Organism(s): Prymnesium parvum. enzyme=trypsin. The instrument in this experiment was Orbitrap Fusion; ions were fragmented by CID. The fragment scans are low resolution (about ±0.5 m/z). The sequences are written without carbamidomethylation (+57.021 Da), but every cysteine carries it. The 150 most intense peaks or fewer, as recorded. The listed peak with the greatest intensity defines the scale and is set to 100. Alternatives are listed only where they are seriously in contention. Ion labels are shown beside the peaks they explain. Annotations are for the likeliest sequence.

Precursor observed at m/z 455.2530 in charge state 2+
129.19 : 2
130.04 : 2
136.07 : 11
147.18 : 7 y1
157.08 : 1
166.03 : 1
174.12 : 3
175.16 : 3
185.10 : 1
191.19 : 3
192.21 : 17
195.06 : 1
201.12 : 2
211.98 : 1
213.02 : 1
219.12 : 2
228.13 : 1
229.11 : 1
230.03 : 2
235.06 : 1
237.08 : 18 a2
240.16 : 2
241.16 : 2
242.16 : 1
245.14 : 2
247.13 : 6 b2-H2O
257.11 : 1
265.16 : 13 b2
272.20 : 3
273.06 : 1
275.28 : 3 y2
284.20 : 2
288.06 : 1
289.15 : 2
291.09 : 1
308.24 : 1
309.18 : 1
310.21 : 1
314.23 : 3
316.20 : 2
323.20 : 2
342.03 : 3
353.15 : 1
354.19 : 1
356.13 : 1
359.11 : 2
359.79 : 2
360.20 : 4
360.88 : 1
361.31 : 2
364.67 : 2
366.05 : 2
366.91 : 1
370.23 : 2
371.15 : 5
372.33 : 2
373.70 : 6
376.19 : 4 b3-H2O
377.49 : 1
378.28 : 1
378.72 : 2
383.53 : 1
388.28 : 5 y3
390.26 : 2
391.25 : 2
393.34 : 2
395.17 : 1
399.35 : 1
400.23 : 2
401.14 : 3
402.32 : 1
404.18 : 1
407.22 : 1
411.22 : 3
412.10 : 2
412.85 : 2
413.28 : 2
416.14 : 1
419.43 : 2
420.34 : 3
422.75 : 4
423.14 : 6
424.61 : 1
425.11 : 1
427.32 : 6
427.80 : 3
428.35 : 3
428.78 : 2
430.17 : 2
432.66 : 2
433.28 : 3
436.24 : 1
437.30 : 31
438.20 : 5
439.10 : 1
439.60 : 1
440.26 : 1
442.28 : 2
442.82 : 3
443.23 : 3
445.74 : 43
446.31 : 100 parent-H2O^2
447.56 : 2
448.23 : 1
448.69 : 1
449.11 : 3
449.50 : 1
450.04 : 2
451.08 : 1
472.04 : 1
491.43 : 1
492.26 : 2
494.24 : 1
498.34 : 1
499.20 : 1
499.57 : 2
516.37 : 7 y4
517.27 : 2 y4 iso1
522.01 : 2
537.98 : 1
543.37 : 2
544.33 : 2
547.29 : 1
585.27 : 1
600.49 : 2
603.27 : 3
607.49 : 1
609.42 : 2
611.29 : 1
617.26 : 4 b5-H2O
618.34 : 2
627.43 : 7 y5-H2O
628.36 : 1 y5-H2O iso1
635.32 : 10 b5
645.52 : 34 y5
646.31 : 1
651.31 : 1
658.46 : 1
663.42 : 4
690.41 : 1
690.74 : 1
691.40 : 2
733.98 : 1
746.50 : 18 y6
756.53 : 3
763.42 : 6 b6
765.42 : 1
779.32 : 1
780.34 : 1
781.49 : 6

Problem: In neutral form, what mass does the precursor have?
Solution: M = (m/z − 1.00728) × 2 = 908.491 Da.

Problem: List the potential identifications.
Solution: YTEQLKK
Probability correct: 99%

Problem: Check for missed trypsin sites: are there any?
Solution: Yes; the enzyme missed 1, after K6.

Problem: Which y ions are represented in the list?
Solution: y1, y2, y3, y4, y5 and y6.

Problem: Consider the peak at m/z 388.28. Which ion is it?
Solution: m/z 388.28 is identified as y3, representing the last 3 residues (LKK), charge 1+.

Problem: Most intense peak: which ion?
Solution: Ion parent-H2O^2 is the peak at m/z 446.31: the whole peptide after loss of water.